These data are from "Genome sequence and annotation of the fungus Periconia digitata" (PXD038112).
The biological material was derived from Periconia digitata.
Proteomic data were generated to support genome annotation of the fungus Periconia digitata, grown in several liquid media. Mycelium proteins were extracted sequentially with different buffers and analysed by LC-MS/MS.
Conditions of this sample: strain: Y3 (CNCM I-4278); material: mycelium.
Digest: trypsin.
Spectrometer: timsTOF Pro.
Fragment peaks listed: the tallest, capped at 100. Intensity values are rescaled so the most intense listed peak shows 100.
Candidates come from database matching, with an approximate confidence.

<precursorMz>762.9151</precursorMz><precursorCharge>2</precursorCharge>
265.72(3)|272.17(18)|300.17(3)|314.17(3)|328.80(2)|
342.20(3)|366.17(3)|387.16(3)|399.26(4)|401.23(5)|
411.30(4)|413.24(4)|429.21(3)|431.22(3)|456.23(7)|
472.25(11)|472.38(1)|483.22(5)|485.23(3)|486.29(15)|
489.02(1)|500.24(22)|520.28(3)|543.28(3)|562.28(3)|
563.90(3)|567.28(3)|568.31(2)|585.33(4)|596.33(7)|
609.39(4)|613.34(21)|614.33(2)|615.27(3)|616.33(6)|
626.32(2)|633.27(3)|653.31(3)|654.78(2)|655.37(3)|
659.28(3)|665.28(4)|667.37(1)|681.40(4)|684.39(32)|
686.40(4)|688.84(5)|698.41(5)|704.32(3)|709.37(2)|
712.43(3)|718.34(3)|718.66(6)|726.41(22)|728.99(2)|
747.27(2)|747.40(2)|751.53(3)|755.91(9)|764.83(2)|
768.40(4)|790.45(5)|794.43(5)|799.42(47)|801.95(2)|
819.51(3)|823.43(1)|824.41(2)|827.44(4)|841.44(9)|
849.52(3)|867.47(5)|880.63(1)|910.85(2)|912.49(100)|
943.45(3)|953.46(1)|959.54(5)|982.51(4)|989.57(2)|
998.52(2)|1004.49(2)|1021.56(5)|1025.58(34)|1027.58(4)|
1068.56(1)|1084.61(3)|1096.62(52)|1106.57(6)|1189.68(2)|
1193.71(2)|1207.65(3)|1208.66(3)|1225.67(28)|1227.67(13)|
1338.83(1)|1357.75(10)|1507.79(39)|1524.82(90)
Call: WIEALLDPTPIEK
Assignment confidence: almost certain, 99%
Modified residues: none
Calculated mass: 1523.8235 Da
Precursor error: -5.2 ppm
Bonds covered: 7 of 12
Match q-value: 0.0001
Taxon: Periconia digitata
Measured neutral mass: 1523.816 Da
Termini: one end was not made by the enzyme
Residues whose order the peaks leave open: W1-I2, P8-T9, P10-K13
Ion assignments: 912.49 (y8), 1524.82 (p), 1096.62 (y10), 799.42 (y7), 1025.58 (y9), 684.39 (y6), 1225.67 (y11), 500.24 (b4), 726.41 (b6), 613.34 (b5), 272.17 (a2), 486.29 (y4), 472.25 (a4), 841.44 (b7), 413.24 (internal-ALLD), 1208.66 (y11-NH3), 1207.65 (y11-H2O), 342.20 (internal-LLD), 429.21 (b3), 300.17 (b2), 667.37 (y6-NH3), 823.43 (b7-H2O)